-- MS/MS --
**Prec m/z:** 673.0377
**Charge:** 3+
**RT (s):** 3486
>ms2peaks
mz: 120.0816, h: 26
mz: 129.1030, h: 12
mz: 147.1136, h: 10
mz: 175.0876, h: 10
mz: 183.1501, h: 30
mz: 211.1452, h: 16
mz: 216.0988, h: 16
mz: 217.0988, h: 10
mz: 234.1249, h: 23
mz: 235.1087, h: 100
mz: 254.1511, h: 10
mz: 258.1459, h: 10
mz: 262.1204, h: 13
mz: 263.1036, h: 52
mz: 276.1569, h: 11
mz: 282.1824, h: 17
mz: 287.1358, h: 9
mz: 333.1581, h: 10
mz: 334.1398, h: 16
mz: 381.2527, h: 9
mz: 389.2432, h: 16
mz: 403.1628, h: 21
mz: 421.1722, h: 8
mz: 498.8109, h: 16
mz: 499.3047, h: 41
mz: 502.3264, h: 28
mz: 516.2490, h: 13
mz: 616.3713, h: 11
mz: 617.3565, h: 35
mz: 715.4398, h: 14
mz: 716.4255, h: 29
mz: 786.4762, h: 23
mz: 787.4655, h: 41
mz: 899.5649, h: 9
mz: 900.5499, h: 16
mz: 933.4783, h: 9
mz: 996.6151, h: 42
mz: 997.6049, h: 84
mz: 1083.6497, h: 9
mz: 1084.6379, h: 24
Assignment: DFASILTNASPLAVN[Deamidated]LLEK
Conf.: very strong, 98%
PTMs: deamidation on N15
Formula: C91H149N21O30
Explained intensity: 78%
Bonds covered: 13 of 18
Organism: Homo sapiens
Precursor neutral mass: 2016.091 Da
Peak identities: [(147.1136, "y1"), (276.1569, "y2"), (389.2432, "y3"), (502.3264, "y4"), (617.3565, "y5"), (716.4255, "y6"), (787.4655, "y7"), (900.5499, "y8"), (997.6049, "y9"), (499.3047, "y9++"), (1084.6379, "y10"), (263.1036, "b2"), (334.1398, "b3"), (421.1722, "b4"), (933.4783, "b9"), (129.1030, "y1-H2O"), (258.1459, "y2-H2O"), (403.1628, "b4-H2O"), (516.2490, "b5-H2O"), (235.1087, "a2"), (183.1501, "int PL-CO"), (211.1452, "int PL"), (216.0988, "int TN"), (282.1824, "int PLA"), (287.1358, "int TNA"), (381.2527, "int PLAV"), (120.0816, "immonium F")]

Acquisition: Material from Homo sapiens was analysed. Proteins were proteolysed with trypsin. The fragmentation method was HCD.